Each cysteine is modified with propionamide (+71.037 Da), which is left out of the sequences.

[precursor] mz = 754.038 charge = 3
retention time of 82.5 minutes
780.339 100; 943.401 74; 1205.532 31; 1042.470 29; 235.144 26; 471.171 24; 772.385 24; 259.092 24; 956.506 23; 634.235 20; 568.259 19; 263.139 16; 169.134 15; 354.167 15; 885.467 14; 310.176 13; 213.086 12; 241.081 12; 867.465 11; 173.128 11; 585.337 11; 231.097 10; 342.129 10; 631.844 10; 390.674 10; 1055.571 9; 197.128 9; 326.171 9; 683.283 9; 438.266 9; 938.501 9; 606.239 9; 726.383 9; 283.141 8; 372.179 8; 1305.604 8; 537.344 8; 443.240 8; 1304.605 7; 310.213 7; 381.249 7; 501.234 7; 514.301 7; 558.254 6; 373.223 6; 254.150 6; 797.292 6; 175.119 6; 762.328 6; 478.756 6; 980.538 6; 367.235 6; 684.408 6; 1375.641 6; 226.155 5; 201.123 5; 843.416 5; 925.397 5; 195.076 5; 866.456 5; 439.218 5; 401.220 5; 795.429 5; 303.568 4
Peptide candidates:
1. EEIFGPVLAVYVYPDEEYK, 99%
Mods: none
Molecular formula: C108H154N20O33
Calculated monoisotopic mass: 2259.0987 Da
Share of listed intensity explained: 80%
Backbone bonds with an ion: 13 of 18
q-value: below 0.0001
Species: Bos taurus
Precursor neutral mass: 2259.092 Da
Residues whose order the peaks leave open: F4-V7, Y18-K19
Fragment ions:
780.339 100 y6; 943.401 74 y7; 1205.532 31 y9; 1042.470 29 y8; 235.144 26 int. VY-CO; 471.171 24 int. PDEE; 772.385 24 b7; 259.092 24 b2; 956.506 23 b9; 634.235 20 int. PDEEY; 568.259 19 y4; 263.139 16 int. VY; 169.134 15 int. PV-CO; 354.167 15 b3-H2O; 885.467 14 b8; 310.176 13 y2; 213.086 12 int. PD; 241.081 12 b2-H2O; 867.465 11 b8-H2O; 173.128 11 ?; 585.337 11 ?; 231.097 10 a2; 342.129 10 int. PDE; 631.844 10 ?; 390.674 10 y6(2+); 1055.571 9 b10; 197.128 9 int. PV; 326.171 9 ?; 683.283 9 y5; 438.266 9 ?; 938.501 9 b9-H2O; 606.239 9 ?; 726.383 9 ?; 283.141 8 ?; 372.179 8 b3; 1305.604 8 y10 M+1; 537.344 8 ?; 443.240 8 ?; 1304.605 7 y10; 310.213 7 int. PVL; 381.249 7 int. PVLA; 501.234 7 b4-H2O; 514.301 7 ?; 558.254 6 b5-H2O; 373.223 6 ?; 254.150 6 int. GPV; 797.292 6 ?; 175.119 6 ?; 762.328 6 y6-H2O; 478.756 6 ?; 980.538 6 ?; 367.235 6 int. GPVL; 684.408 6 ?; 1375.641 6 y11; 226.155 5 ?; 201.123 5 ?; 843.416 5 ?; 925.397 5 y7-H2O; 195.076 5 ?; 866.456 5 ?; 439.218 5 y3; 401.220 5 int. FGPV; 795.429 5 ?; 303.568 4 ?

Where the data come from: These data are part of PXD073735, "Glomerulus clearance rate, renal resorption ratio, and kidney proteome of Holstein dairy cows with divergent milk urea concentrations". Organism of origin: Bos taurus. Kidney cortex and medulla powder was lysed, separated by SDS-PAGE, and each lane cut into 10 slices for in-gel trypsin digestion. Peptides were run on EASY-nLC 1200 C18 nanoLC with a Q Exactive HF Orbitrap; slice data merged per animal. Conditions of this sample: strain: German Holstein; material: kidney cortex and medulla; medium: total mixed ration, 15% crude protein. Digestion was done with trypsin. Which instrument? Q Exactive HF.